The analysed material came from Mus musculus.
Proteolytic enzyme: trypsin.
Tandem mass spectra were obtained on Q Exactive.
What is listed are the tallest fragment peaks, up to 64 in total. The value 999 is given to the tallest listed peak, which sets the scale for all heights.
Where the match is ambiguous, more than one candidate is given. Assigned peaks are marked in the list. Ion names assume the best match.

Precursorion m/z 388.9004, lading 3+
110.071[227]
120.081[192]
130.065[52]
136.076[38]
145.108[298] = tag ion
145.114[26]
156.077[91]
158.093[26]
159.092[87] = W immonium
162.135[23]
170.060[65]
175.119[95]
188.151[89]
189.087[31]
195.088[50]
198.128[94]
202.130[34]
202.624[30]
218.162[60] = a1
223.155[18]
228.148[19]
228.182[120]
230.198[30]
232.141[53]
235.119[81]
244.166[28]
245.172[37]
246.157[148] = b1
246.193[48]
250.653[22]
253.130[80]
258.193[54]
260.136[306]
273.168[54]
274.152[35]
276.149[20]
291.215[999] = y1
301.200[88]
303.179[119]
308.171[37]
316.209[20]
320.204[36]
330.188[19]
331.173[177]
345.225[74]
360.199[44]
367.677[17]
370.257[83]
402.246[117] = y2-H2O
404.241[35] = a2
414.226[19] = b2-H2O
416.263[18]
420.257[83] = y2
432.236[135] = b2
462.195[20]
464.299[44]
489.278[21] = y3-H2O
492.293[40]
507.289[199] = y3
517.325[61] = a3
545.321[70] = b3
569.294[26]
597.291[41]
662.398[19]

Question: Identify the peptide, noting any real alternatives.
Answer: {"(itraq4)-TWLLSEK(itraq4)": "near certain"}

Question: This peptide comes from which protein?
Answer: Protein kish-B (Tmem167b, Q80X45), residues 32 to 38.

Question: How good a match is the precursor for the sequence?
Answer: That is an error of 0.0 ppm, since the calculated m/z is 388.9004.

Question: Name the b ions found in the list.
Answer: b1, b2 and b3.

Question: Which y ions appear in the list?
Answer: y1, y2 and y3.